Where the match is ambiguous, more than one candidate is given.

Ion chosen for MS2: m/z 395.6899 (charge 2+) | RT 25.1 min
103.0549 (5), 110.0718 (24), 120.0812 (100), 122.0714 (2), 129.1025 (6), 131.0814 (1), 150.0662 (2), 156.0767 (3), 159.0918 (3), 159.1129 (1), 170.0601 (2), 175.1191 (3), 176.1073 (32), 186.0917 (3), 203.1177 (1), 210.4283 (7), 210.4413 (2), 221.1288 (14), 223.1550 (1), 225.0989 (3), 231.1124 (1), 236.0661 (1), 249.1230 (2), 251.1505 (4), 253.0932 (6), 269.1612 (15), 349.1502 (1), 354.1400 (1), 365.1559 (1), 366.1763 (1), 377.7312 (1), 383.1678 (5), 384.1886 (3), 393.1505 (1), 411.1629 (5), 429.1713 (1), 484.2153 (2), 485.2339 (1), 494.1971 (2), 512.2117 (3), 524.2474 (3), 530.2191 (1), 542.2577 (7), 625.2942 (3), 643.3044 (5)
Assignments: y2 +HL = 269.16 | y3 +D = 384.19 | y4 +T = 485.23 | y5 +G = 542.26 | y6 +T = 643.30 | b2 +FT = 249.12 | y2-H2O = 251.15 | y3-H2O = 366.18 | y5-H2O = 524.25 | y6-H2O = 625.29 | b2-H2O = 231.11 | a2 = 221.13 | int DH-CO = 225.10 | int DH = 253.09 | int TDH = 354.14 | int GTDH = 411.16 | imm H = 110.07 | imm F = 120.08
Best match: FTGTDHL
P(correct): 99%
Modified residues: none
Theoretical neutral mass: 789.3657 Da
Matched intensity: 68%
Cleavages seen: 5 of 6
Observed mass: 789.365 Da
Order taken from the database: H6-L7

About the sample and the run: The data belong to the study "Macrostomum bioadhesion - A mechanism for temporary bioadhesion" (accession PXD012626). Sampled organism(s): Macrostomum lignano. Experimental condition: strain: DV1. Peptides were generated by digestion with trypsin. MS instrument: Q Exactive | fragmentation: HCD.